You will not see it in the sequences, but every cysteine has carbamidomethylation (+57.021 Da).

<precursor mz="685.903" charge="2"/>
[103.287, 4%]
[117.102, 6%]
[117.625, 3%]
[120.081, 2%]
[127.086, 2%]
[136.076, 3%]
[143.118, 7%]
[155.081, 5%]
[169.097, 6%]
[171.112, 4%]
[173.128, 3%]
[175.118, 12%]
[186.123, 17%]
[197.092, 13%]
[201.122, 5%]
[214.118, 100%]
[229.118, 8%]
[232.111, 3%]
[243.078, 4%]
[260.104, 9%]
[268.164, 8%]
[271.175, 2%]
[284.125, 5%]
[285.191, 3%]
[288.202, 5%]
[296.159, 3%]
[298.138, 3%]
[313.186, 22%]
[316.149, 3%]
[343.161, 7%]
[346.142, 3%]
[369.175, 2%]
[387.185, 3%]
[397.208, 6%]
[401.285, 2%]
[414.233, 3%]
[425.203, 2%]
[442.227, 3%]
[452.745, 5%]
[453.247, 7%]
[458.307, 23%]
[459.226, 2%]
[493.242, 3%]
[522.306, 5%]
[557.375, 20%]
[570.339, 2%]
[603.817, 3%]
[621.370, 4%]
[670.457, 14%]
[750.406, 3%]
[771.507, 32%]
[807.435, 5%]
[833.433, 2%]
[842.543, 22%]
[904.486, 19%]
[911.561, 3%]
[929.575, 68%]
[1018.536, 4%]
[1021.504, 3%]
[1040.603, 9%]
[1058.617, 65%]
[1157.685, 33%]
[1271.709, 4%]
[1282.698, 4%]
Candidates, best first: {"VNVESATLVGLLR": "very strong"}
Mods: none | Molecular formula: C60H107N17O19 | Monoisotopic mass: 1369.7929 Da | Intensity explained: 78% | Taxon: Marchantia polymorpha | Precursor neutral mass: 1369.791 Da | Order not shown by the fragments: V1-N2
Interpreted peaks:
  143.12 internal GL-CO
  171.11 internal GL
  175.12 y1
  186.12 a2
  197.09 b2-NH3
  201.12 internal VE-CO
  214.12 b2
  229.12 internal VE
  271.18 y2-NH3
  285.19 a3
  288.20 y2
  296.16 b3-NH3
  298.14 internal VES-H2O
  313.19 b3
  316.15 internal VES
  343.16 internal NVE
  387.19 internal VESA
  401.29 y3
  414.23 a4
  425.20 b4-NH3
  442.23 b4
  458.31 y4
  557.38 y5
  570.34 y11-H2O++
  670.46 y6
  771.51 y7
  842.54 y8
  911.56 y9-H2O
  929.58 y9
  1040.60 y10-H2O
  1058.62 y10
  1157.69 y11
Another precursor seems to contribute: VCPTM[+15.9949]LM[+15.9949]GLNPGEVFTVR [z=3] - b2 260.10, y5 621.37, y6 750.41, y7 807.44, y8 904.49

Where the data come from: Sampled organism(s): Marchantia polymorpha. Sample conditions: run type: fraction series; material: thallus with rhizoids; pooled conditions: Tak-1, Tak-2, Mpfer-1, Mpmri-1; extract: strong cation exchange fractionation; fraction: SCX fraction 8. The proteins were cleaved with trypsin. The peptide ions were fragmented by HCD; the mass spectrometer was Q Exactive Plus.